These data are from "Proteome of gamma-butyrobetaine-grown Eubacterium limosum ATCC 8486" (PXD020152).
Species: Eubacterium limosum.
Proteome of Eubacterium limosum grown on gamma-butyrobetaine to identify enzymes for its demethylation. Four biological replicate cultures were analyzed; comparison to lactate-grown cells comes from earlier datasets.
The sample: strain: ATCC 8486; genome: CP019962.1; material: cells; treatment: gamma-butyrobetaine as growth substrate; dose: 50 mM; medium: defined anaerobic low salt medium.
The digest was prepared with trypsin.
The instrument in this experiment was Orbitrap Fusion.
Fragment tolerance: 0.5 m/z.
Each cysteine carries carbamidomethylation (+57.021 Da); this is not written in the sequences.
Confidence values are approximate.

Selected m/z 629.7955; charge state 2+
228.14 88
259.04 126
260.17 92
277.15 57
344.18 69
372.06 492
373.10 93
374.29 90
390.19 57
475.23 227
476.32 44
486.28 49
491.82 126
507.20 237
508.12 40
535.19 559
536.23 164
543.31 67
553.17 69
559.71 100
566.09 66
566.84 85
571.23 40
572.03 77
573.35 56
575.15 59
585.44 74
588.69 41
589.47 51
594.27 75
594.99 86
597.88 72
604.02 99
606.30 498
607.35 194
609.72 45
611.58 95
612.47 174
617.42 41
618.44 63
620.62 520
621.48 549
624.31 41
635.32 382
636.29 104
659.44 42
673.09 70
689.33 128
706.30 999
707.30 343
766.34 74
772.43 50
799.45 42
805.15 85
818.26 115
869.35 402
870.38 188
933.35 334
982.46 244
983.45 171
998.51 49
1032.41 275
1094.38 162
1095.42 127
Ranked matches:
1. EM(+15.99)LYACTNIK (confidence 99%)
Modified residues: oxidation on M2
Mass error: +2.5 ppm
Explained intensity: 63%
Cleavages seen: 6 of 9
Residues whose order the peaks leave open: E1-M2, T7-N8, I9-K10
Marked peaks:
228.14 88 n/a
259.04 126 b2-H2O
260.17 92 y2
277.15 57 b2
344.18 69 n/a
372.06 492 b3-H2O
373.10 93 b3-H2O M+1
374.29 90 n/a
390.19 57 b3
475.23 227 y4
476.32 44 y4 M+1
486.28 49 n/a
491.82 126 y8²⁺
507.20 237 n/a
508.12 40 n/a
535.19 559 b4-H2O
536.23 164 b4-H2O M+1
543.31 67 n/a
553.17 69 b4
559.71 100 n/a
566.09 66 n/a
566.84 85 n/a
571.23 40 n/a
572.03 77 n/a
573.35 56 n/a
575.15 59 n/a
585.44 74 n/a
588.69 41 n/a
589.47 51 n/a
594.27 75 n/a
594.99 86 n/a
597.88 72 n/a
604.02 99 n/a
606.30 498 b5-H2O
607.35 194 b5-H2O M+1
609.72 45 n/a
611.58 95 n/a
612.47 174 n/a
617.42 41 n/a
618.44 63 n/a
620.62 520 prec-H2O²⁺
621.48 549 n/a
624.31 41 b5
635.32 382 y5
636.29 104 y5 M+1
659.44 42 n/a
673.09 70 n/a
689.33 128 y6-NH3
706.30 999 y6
707.30 343 y6 M+1
766.34 74 b6-H2O
772.43 50 n/a
799.45 42 n/a
805.15 85 n/a
818.26 115 n/a
869.35 402 y7
870.38 188 y7 M+1
933.35 334 n/a
982.46 244 y8
983.45 171 y8 M+1
998.51 49 n/a
1032.41 275 n/a
1094.38 162 b9-H2O
1095.42 127 n/a